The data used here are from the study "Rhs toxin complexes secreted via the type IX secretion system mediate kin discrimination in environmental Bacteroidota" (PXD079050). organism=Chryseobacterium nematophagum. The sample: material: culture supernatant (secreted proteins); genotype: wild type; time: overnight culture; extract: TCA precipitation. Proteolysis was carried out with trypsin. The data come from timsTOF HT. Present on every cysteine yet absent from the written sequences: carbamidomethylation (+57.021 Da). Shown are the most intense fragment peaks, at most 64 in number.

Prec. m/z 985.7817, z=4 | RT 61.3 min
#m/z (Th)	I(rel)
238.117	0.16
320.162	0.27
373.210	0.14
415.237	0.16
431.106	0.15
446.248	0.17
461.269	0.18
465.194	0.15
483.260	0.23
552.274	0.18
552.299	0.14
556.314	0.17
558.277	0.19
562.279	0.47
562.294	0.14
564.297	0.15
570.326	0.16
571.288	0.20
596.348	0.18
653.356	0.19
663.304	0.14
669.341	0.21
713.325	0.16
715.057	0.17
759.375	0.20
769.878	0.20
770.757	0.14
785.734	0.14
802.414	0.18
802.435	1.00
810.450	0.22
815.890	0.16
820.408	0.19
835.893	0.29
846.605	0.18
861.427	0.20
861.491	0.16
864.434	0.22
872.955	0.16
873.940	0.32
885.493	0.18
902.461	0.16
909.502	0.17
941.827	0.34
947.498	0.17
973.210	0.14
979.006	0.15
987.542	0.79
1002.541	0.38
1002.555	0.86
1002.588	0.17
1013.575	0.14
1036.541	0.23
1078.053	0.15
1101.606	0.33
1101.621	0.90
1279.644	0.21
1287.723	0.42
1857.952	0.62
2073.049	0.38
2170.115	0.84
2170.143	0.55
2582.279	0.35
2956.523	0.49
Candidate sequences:
  FATIEPASNVEKTEINIVDVPSAVQSVVSLNNINSLK: probable, 90%
Calculated mass: 3939.0841 Da; Bonds covered: 13 of 36; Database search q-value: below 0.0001; Observed mass: 3939.098 Da; Order not fixed by the main ion series: F1-T3, I4-E5, P6-E14, I15-N16, P21-Q25, S26-V27, S29-L30, N31-I33, N34-K37
Interpreted peaks:
461.269 y4
802.435 y7
1002.555 y9
1101.621 y10
1287.723 y12
885.493 y17^2
320.162 b3
562.294 b5
759.375 b14^2
872.955 b16^2
1857.952 b17
979.006 b18^2
1036.541 b19^2
415.237 b4-18
864.434 b16-17^2
373.210 SVVS internal